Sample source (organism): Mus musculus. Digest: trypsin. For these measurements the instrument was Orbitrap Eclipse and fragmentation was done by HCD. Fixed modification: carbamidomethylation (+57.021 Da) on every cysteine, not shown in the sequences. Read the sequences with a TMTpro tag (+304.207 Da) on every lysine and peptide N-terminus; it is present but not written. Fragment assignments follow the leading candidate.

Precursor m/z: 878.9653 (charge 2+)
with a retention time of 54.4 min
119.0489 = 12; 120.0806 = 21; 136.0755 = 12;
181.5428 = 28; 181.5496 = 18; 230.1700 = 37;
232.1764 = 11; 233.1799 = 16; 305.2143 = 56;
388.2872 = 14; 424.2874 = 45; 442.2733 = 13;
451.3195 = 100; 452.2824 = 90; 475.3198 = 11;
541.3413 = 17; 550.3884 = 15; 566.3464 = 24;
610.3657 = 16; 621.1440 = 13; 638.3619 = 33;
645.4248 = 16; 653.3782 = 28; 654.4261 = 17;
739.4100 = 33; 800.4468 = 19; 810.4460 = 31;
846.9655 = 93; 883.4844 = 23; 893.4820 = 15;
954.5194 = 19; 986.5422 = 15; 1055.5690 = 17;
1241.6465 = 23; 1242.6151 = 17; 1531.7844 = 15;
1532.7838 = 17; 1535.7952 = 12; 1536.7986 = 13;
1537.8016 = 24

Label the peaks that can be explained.
y1 +K	451.3195
y2 +D	566.3464
y3 +S	653.3782
y4 +F	800.4468
b1 +F	452.2824
b2 +W	638.3619
b3 +T	739.4100
b4 +A	810.4460
y5-64	883.4844
y6-64	954.5194
y7-64	1055.5690
y8-64	1241.6465
b5-64	893.4820
b8-64	1242.6151
a1	424.2874
a2	610.3657
parent-64(2+)	846.9655
imm(F)	120.0806
intact tag	305.2143

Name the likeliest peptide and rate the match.
FWTAM(ox)FSDK, probability 0.99

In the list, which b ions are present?
b1, b2, b3 and b4.

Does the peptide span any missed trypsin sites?
Zero.

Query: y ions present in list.
y1, y2, y3 and y4.